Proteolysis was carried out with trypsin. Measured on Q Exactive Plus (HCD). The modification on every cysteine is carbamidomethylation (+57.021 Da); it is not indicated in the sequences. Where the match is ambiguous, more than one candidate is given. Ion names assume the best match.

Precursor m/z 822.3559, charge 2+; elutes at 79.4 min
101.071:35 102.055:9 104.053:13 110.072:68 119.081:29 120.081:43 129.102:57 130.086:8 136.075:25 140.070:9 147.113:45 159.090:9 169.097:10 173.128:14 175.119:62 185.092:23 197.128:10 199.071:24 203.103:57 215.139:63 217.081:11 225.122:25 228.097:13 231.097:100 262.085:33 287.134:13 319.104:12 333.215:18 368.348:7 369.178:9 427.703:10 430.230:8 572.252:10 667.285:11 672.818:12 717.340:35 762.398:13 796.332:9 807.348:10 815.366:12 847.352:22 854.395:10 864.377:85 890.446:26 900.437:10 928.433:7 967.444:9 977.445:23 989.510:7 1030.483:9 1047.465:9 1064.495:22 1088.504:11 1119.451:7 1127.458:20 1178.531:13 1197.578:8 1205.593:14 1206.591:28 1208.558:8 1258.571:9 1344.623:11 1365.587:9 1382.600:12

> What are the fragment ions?
y3: 287.134
y7: 807.348
y8: 864.377
y9: 977.445
y10: 1064.495
y11: 1178.531
y13: 1382.600
b2: 262.085
b3: 319.104
y8-NH3: 847.352
y10-NH3: 1047.465
y13-NH3: 1365.587
Imm-F: 120.081

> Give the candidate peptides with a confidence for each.
TCGFNSIGCGFRPGN
How sure: 0.99

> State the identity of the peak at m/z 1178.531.
The ion at m/z 1178.531 is y11, corresponding to the last 11 residues (NSIGCGFRPGN), charge 1+.

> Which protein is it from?
Keratin, type II cuticular Hb3 (KRT83, P78385), residues 2 to 16.

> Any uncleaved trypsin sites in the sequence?
There are none.

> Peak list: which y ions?
y3, y7, y8, y9, y10, y11 and y13.